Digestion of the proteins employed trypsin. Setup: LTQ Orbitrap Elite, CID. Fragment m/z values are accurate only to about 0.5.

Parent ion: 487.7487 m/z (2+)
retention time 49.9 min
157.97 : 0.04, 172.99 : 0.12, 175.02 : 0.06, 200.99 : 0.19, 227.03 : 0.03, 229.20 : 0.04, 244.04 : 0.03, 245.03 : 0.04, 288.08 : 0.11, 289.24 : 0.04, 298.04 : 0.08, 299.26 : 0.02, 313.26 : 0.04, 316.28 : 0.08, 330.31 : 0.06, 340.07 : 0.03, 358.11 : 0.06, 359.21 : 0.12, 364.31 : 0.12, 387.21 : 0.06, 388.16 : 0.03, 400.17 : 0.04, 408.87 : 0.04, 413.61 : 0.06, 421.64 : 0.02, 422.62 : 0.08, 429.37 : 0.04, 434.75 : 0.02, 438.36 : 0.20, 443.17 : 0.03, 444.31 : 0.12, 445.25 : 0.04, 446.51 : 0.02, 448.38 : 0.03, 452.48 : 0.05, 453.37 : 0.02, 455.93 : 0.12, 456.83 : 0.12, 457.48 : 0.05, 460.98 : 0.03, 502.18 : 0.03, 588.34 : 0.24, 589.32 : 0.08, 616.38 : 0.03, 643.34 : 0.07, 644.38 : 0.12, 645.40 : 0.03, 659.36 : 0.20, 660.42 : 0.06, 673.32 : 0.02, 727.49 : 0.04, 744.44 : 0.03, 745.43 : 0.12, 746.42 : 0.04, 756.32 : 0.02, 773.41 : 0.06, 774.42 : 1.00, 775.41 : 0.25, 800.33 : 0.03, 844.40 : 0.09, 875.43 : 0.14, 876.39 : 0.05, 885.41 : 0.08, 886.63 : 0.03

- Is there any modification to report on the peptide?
  Negative.

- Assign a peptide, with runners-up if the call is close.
  VTDADNALR
Confidence: very high, 99%

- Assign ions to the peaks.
  288.08 is a3 or y2 | 298.04 is b3-H2O | 316.28 is b3 | 359.21 is y3 | 387.21 is b4 | 438.36 is y8++ | 502.18 is b5 | 588.34 is y5 | 589.32 is y5 M+1 | 616.38 is b6 | 659.36 is y6 | 660.42 is y6 M+1 | 756.32 is y7-H2O | 774.42 is y7 | 775.41 is y7 M+1 | 800.33 is b8 | 875.43 is y8 | 876.39 is y8 M+1

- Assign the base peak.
  m/z 774.42 is assigned as y7, that is, the last 7 residues (DADNALR), charge 1+.

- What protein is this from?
  DUF7705 domain-containing protein (LOC123092922, A0A3B6ITH0, Triticum aestivum), residues 99 to 107 (not unique: other genes encoding it, 2).